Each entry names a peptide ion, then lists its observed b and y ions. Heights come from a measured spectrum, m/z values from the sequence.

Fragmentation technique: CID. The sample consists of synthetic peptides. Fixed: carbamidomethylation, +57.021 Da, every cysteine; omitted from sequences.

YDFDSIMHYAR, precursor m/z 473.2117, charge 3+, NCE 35
175.119:2 [y(1)]
205.113:6 [y(3)^2]
246.156:2 [y(2)]
273.643:2 [y(4)^2]
279.098:22 [b(2)]
339.163:4 [y(5)^2]
395.705:5 [y(6)^2]
409.219:5 [y(3)]
426.166:2 [b(3)]
439.221:17 [y(7)^2]
496.735:17 [y(8)^2]
505.208:1 [b(8)^2]
541.193:2 [b(4)]
546.278:4 [y(4)]
570.269:100 [y(9)^2]
622.258:1 [b(10)^2]
627.782:49 [y(10)^2]
628.225:49 [b(5)]
677.319:3 [y(5)]
741.309:11 [b(6)]
790.403:1 [y(6)]
872.349:1 [b(7)]
877.435:1 [y(7)]
1009.408:1 [b(8)]
1139.530:1 [y(9)]

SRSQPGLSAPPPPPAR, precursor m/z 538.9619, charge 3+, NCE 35
166.090:1 [b(3)^2]
172.108:1 [y(3)^2]
175.119:1 [y(1)]
220.634:1 [y(4)^2]
230.119:1 [b(4)^2]
244.140:1 [b(2)]
246.156:1 [y(2)]
269.161:4 [y(5)^2]
307.156:1 [b(6)^2]
317.687:4 [y(6)^2]
331.172:1 [b(3)]
343.209:1 [y(3)]
363.698:2 [b(7)^2]
366.214:100 [y(7)^2]
401.732:3 [y(8)^2]
407.214:2 [b(8)^2]
440.262:3 [y(4)]
442.733:70 [b(9)^2]
445.248:2 [y(9)^2]
459.231:2 [b(4)]
491.259:9 [b(10)^2]
501.790:3 [y(10)^2]
530.301:12 [y(11)^2]
539.786:1 [b(11)^2]
556.284:1 [b(5)]
578.827:2 [y(12)^2]
588.312:1 [b(12)^2]
613.305:1 [b(6)]
634.367:9 [y(6)]
636.838:1 [b(13)^2]
685.365:2 [b(14)^2]
686.373:1 [y(14)^2]
720.883:1 [b(15)^2]
726.389:2 [b(7)]
731.420:51 [y(7)]
764.423:1 [y(15)^2]
802.457:1 [y(8)]
813.421:2 [b(8)]
884.458:53 [b(9)]
889.489:1 [y(9)]
981.511:1 [b(10)]
1002.573:1 [y(10)]
1059.595:1 [y(11)]

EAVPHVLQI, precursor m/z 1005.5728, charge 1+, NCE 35
373.245:1 [y(3)]
397.208:1 [b(4)]
472.313:1 [y(4)]
534.267:8 [b(5)]
609.372:3 [y(5)]
633.336:32 [b(6)]
706.425:100 [y(6)]
746.420:32 [b(7)]
805.493:7 [y(7)]
874.478:43 [b(8)]
876.530:4 [y(8)]

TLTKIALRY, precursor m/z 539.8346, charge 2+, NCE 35
182.081:5 [y(1)]
215.139:15 [b(2)]
279.186:1 [b(5)^2]
316.187:8 [b(3)]
318.197:1 [y(5)^2]
338.182:8 [y(2)]
371.247:1 [b(7)^2]
382.245:13 [y(6)^2]
432.769:75 [y(7)^2]
444.282:5 [b(4)]
449.298:48 [b(8)^2]
451.266:15 [y(3)]
489.311:9 [y(8)^2]
522.303:76 [y(4)]
557.366:16 [b(5)]
628.403:6 [b(6)]
635.388:100 [y(5)]
741.487:3 [b(7)]
763.482:27 [y(6)]
864.530:39 [y(7)]
897.588:6 [b(8)]
977.614:1 [y(8)]

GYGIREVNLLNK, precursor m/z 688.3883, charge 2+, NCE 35
221.092:1 [b(2)]
261.156:26 [y(2)]
278.114:2 [b(3)]
374.240:10 [y(3)]
388.208:2 [b(7)^2]
391.198:1 [b(4)]
415.243:1 [y(7)^2]
445.230:2 [b(8)^2]
487.324:16 [y(4)]
493.293:7 [y(8)^2]
501.772:9 [b(9)^2]
547.299:5 [b(5)]
549.835:8 [y(9)^2]
558.314:6 [b(10)^2]
578.346:6 [y(10)^2]
601.367:11 [y(5)]
615.336:7 [b(11)^2]
659.878:13 [y(11)^2]
676.341:6 [b(6)]
700.435:4 [y(6)]
775.410:17 [b(7)]
829.478:4 [y(7)]
889.453:23 [b(8)]
985.579:5 [y(8)]
1002.537:47 [b(9)]
1098.663:3 [y(9)]
1115.621:100 [b(10)]
1155.684:2 [y(10)]
1229.664:33 [b(11)]

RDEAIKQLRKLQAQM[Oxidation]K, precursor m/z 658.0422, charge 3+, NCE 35
201.093:3 [b(3)^2]
247.126:1 [y(4)^2]
272.135:8 [b(2)]
293.153:1 [b(5)^2]
294.148:8 [y(2)]
311.155:3 [y(5)^2]
357.201:3 [b(6)^2]
401.178:8 [b(3)]
421.230:2 [b(7)^2]
422.207:2 [y(3)]
472.215:7 [b(4)]
477.772:3 [b(8)^2]
493.244:9 [y(4)]
555.823:17 [b(9)^2]
566.337:6 [y(9)^2]
585.299:20 [b(5)]
619.870:25 [b(10)^2]
621.302:11 [y(5)]
630.366:21 [y(10)^2]
676.412:15 [b(11)^2]
694.414:2 [y(11)^2]
713.394:7 [b(6)]
734.387:5 [y(6)]
740.441:23 [b(12)^2]
750.956:5 [y(12)^2]
775.960:28 [b(13)^2]
786.474:14 [y(13)^2]
839.989:100 [b(14)^2]
841.453:16 [b(7)]
850.996:11 [y(14)^2]
862.482:6 [y(7)]
908.509:10 [y(15)^2]
913.507:23 [b(15)^2]
954.537:2 [b(8)]
1018.583:1 [y(8)]
1110.638:1 [b(9)]
1131.667:1 [y(9)]
1259.725:1 [y(10)]

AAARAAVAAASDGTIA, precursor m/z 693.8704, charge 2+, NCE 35
203.139:1 [y(2)]
214.119:1 [b(3)]
304.187:1 [y(3)]
361.208:4 [y(4)]
370.220:1 [b(4)]
377.222:1 [b(9)^2]
441.257:3 [b(5)]
456.257:7 [b(11)^2]
476.235:7 [y(5)]
512.294:5 [b(6)]
513.770:5 [b(12)^2]
542.281:6 [b(13)^2]
563.267:32 [y(6)]
587.315:6 [y(13)^2]
592.805:37 [b(14)^2]
611.362:35 [b(7)]
634.304:29 [y(7)]
649.347:100 [b(15)^2]
658.352:16 [y(15)^2]
682.399:29 [b(8)]
705.341:9 [y(8)]
753.437:33 [b(9)]
776.378:20 [y(9)]
824.474:60 [b(10)]
875.447:2 [y(10)]
911.506:13 [b(11)]
946.484:3 [y(11)]
1017.521:1 [y(12)]
1026.533:9 [b(12)]
1083.554:3 [b(13)]
1173.622:1 [y(13)]
1184.602:19 [b(14)]
1244.659:1 [y(14)]
1297.686:1 [b(15)]
1315.696:1 [y(15)]

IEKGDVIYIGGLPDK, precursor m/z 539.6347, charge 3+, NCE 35
180.100:1 [y(3)^2]
186.118:1 [b(3)^2]
243.134:1 [b(2)]
262.140:1 [y(2)]
265.153:1 [y(5)^2]
272.142:1 [b(5)^2]
293.663:1 [y(6)^2]
321.676:1 [b(6)^2]
350.205:22 [y(7)^2]
359.193:9 [y(3)]
371.229:3 [b(3)]
378.219:8 [b(7)^2]
428.250:1 [b(4)]
431.737:29 [y(8)^2]
459.750:36 [b(8)^2]
472.277:3 [y(4)]
488.279:5 [y(9)^2]
516.292:45 [b(9)^2]
529.298:31 [y(5)]
543.277:1 [b(5)]
573.314:4 [b(11)^2]
586.320:100 [y(6)]
629.856:5 [b(12)^2]
642.346:7 [b(6)]
678.382:1 [b(13)^2]
687.885:1 [y(13)^2]
699.404:25 [y(7)]
735.896:2 [b(14)^2]
752.406:1 [y(14)^2]
755.430:22 [b(7)]
862.467:12 [y(8)]
918.493:33 [b(8)]
975.551:5 [y(9)]
1031.577:1 [b(9)]
1074.619:1 [y(10)]
1088.599:1 [b(10)]
1145.620:1 [b(11)]
1258.704:1 [b(12)]
1374.763:1 [y(13)]

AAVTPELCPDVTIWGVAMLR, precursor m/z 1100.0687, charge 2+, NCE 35
419.243:1 [y(3)]
440.250:1 [b(5)]
490.281:10 [y(4)]
569.293:4 [b(6)]
573.329:1 [y(10)^2]
589.349:1 [y(5)]
646.370:25 [y(6)]
679.368:1 [y(12)^2]
682.377:13 [b(7)]
759.384:3 [y(13)^2]
832.450:37 [y(7)]
842.408:31 [b(8)]
939.460:2 [b(9)]
945.534:12 [y(8)]
1029.031:2 [y(18)^2]
1046.582:21 [y(9)]
1054.487:3 [b(10)]
1145.650:5 [y(10)]
1153.556:10 [b(11)]
1254.604:7 [b(12)]
1260.677:2 [y(11)]
1357.730:100 [y(12)]
1367.688:13 [b(13)]
1517.760:69 [y(13)]
1553.767:8 [b(14)]
1630.844:16 [y(14)]
1709.857:11 [b(16)]
1759.887:1 [y(15)]
1780.894:1 [b(17)]
1856.940:30 [y(16)]
1911.934:2 [b(18)]